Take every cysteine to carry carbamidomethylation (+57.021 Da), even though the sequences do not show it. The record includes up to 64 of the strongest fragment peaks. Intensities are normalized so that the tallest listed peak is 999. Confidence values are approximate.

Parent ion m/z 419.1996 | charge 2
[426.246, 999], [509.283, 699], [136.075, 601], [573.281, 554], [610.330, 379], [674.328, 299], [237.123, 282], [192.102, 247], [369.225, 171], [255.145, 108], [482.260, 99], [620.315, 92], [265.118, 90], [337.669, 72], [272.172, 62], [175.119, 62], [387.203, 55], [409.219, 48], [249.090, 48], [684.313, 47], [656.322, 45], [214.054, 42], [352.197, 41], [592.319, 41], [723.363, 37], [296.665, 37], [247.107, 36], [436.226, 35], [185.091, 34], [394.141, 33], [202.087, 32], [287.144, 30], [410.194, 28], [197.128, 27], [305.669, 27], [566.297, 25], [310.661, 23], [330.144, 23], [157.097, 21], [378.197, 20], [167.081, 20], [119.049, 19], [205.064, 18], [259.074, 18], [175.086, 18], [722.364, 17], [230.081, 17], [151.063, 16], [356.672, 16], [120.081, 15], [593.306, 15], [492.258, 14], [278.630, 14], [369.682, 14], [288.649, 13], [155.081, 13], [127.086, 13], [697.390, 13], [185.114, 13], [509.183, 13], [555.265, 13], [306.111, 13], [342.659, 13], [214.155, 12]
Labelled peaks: y1 (175.119); y2 (272.172); y3 (369.225); y4 (426.246); y5 (573.281); y5^2 (287.144); y6 (674.328); y6^2 (337.669); b2 (265.118); y2-NH3 (255.145); y3-NH3 (352.197); y4-NH3 (409.219); y5-CH4SO (509.283); y5-NH3^2 (278.630); y6-CH4SO (610.330); y6-H2O (656.322); y6-CH4SO^2 (305.669); b2-H2O (247.107); b3-H2O (394.141); a2 (237.123); prec-CH4SO^2 (387.203); prec-H2O^2 (410.194); internal GP-CO (127.086); internal GP (155.081); internal M[Oxidation]G (205.064); internal TM[Oxidation] (249.090); internal TM[Oxidation]G (306.111); Imm-Y (136.075)
Interpretation: YTM[Oxidation]GPPR, confident, 99%
Mods: oxidation on M3
Formula: C36H56N10O11S
Theoretical neutral mass: 836.3851 Da
Share of listed intensity explained: 81%
Cleavages seen: 6 of 6
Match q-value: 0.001
Neutral mass: 836.385 Da
Peptide ends: one end was not made by the enzyme
Order not shown by the fragments: none

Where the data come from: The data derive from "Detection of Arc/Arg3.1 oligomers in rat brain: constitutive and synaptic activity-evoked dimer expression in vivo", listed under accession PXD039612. Sampled organism(s): Rattus norvegicus. The proteins underwent trypsin digestion. Mass spectrometer Orbitrap Exploris 480, fragmentation HCD.